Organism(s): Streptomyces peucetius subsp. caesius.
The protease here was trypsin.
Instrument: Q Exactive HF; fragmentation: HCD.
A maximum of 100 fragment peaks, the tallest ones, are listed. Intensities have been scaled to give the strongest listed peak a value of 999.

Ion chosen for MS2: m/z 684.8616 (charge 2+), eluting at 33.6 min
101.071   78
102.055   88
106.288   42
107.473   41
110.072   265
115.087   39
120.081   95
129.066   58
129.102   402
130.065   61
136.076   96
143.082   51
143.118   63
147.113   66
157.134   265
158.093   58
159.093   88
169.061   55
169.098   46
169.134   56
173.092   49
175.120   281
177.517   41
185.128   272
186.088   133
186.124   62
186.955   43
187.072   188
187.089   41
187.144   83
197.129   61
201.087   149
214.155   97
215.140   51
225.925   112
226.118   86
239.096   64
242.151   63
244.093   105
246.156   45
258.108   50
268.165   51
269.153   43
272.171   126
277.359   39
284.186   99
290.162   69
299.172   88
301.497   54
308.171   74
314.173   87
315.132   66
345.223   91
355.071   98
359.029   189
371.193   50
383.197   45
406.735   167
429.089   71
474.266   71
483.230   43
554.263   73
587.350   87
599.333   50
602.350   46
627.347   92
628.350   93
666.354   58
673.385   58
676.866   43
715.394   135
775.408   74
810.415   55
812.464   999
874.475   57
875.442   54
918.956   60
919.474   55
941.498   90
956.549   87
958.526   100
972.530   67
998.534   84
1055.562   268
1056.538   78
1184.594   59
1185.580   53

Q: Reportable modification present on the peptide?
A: No, nothing to report.

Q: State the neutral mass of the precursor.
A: It comes to 1367.709 Da, via (m/z − 1.00728) × 2.

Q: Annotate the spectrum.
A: y1 175.12, y3 345.22, y4 474.27, y5 587.35, y8 812.46, y8^2 406.74, y9 941.50, y10 998.53, y11 1055.56, y12 1184.59, b2 185.13, b3 314.17, b4 371.19, y1-NH3 158.09, a2 157.13, PGA internal 226.12, GAI internal 242.15, EGG internal 244.09, AEG internal 258.11, AEGG internal 315.13, E immonium 102.06

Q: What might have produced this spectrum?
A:
- LAEGGEPGAIEAVR [99%]

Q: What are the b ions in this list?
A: b2, b3 and b4.

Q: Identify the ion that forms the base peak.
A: At m/z 812.464: y8, corresponding to the last 8 residues (PGAIEAVR), charge 1+.

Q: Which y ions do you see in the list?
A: y1, y3, y4, y5, y8, y9, y10, y11 and y12.

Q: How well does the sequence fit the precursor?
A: theoretical_mz=684.8595; error=+3.0 ppm.